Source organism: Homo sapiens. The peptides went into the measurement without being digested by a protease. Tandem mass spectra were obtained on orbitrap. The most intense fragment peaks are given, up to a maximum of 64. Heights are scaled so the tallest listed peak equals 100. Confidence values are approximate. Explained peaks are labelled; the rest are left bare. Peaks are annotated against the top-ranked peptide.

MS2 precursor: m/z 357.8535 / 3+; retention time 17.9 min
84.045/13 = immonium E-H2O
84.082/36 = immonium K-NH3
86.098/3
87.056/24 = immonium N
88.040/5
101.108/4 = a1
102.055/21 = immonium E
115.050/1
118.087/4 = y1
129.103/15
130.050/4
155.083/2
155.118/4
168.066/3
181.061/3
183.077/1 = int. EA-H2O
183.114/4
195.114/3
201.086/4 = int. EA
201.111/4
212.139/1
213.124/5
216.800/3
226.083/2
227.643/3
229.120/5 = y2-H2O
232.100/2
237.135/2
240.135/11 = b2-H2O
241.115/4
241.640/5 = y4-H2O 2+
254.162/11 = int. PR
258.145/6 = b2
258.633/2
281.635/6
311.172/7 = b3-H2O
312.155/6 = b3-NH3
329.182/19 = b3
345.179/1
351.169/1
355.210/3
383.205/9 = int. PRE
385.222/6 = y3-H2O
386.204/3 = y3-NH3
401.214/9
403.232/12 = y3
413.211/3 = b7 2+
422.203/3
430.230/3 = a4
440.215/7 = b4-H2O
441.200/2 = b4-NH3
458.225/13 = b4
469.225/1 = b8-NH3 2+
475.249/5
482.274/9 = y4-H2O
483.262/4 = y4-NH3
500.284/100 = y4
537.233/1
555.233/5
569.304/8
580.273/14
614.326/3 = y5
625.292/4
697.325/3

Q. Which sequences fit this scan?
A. KEAENPREV
ID confidence: 0.99

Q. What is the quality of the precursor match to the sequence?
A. The mass error is +2.8 ppm, as the calculated m/z is 357.8525.

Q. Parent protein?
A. Splicing factor 3A subunit 1 (SF3A1, Q15459), residues 231 to 239.